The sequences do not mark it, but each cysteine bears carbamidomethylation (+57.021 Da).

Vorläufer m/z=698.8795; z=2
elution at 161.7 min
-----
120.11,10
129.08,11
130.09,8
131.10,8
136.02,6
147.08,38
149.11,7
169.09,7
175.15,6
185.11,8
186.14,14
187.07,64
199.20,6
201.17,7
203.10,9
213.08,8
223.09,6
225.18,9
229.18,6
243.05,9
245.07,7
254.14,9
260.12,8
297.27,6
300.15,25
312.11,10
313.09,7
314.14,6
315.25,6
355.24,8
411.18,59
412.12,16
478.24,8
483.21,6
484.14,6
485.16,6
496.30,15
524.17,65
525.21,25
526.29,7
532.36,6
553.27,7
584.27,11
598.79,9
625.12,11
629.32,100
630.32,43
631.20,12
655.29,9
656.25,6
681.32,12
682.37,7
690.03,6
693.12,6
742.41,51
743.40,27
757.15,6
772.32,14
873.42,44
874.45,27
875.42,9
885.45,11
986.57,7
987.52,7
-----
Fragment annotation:
y1-H2O	129.08
y1	147.08
b2	225.18
y2-NH3	243.05
a3	254.14
y2	260.12
y3-NH3	300.15
y6^2+	315.25
b4	411.18
b4 13C	412.12
a5	496.30
b5	524.17
b5 13C	525.21
y5	532.36
y6	629.32
y6 13C	630.32
b6	655.29
p-H2O^2+	690.03
y7	742.41
y7 13C	743.40
y8	873.42
y8 13C	874.45
y9	986.57
Sequence: [Gln->pyro-Glu]-QLGELMLPSQGLK (confidence 99%)
Mods: cyclisation to pyroglutamate on the N-terminus
Formula: C62H105N15O19S
Calculated mass: 1395.7432 Da
Mass error: +0.9 ppm
Share of listed intensity explained: 61%
Bonds covered: 8 of 12

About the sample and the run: Enzymatic digestion was performed using trypsin. Peptides were fragmented with HCD. Fragment m/z values are accurate only to about 0.5.